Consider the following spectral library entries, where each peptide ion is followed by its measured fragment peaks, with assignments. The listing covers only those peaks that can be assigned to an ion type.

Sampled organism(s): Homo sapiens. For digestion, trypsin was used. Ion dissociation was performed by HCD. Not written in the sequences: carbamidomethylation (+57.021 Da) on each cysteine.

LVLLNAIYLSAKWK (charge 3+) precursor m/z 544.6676
129.102; 13 y1-H2O,
130.086; 3 y1-NH3,
136.076; 11 immonium Y,
147.113; 4 y1,
158.092; 6 int NA-CO,
159.092; 3 immonium W,
185.165; 100 a2,
186.087; 8 int NA,
199.180; 25 int LL-CO,
200.140; 3 int AK,
213.160; 34 b2,
227.175; 11 int LL,
228.134; 12 int LN,
249.160; 6 int IY-CO,
277.154; 3 int IY,
287.171; 3 int SAK,
299.171; 25 int LNA,
315.181; 3 y2-H2O,
316.164; 2 y2-NH3,
326.242; 5 b3,
333.192; 13 y2,
341.218; 11 int LLN,
400.255; 2 int LSAK,
412.255; 14 int LLNA,
435.225; 2 int YLSA,
461.286; 7 y3,
462.234; 2 int NAIY,
473.251; 4 int SAKW,
532.327; 5 y4,
619.355; 15 y5,
624.406; 2 b6,
710.423; 2 y12(2+),
732.443; 12 y6,
895.504; 34 y7,
1008.588; 14 y8,
1079.623; 5 y9,
1193.678; 5 y10
Chance of being right: 99%

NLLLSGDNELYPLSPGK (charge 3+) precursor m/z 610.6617
129.102; 4 y1-H2O,
130.086; 2 y1-NH3,
136.076; 53 immonium Y,
147.113; 6 y1,
183.151; 3 int PL-CO,
200.140; 29 a2,
204.135; 4 y2,
211.145; 4 int PL,
228.134; 18 b2,
283.179; 4 y3-H2O,
298.176; 5 int PLS,
299.683; 26 y6(2+),
301.188; 68 y3,
323.206; 4 b3-H2O,
341.218; 33 b3,
388.220; 30 y4,
461.240; 4 int YPLS,
501.298; 7 y5,
580.347; 5 b6-H2O,
598.357; 100 b6,
761.417; 39 y7,
956.473; 18 b9
Chance of being right: 99%

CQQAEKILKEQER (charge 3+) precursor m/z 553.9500
101.072; 25 immonium Q,
102.056; 10 immonium E,
133.043; 51 a1,
175.119; 41 y1,
240.136; 27 int EK-H2O,
242.186; 6 int KI,
258.146; 7 int EK,
289.097; 52 b2,
345.183; 16 y5(2+),
401.724; 8 y6(2+),
417.159; 13 b3,
432.219; 29 y3,
458.264; 7 y7(2+),
471.167; 7 b4-NH3,
522.316; 15 y8(2+),
547.951; 30 p-H2O(3+),
561.260; 71 y4,
617.237; 9 b5,
622.355; 36 y10(2+),
677.378; 31 y11-H2O(2+),
677.871; 52 y11-NH3(2+),
686.379; 37 y11(2+),
689.359; 96 y5,
741.899; 28 y12-NH3(2+),
802.443; 100 y6,
915.522; 42 y7
Chance of being right: 90%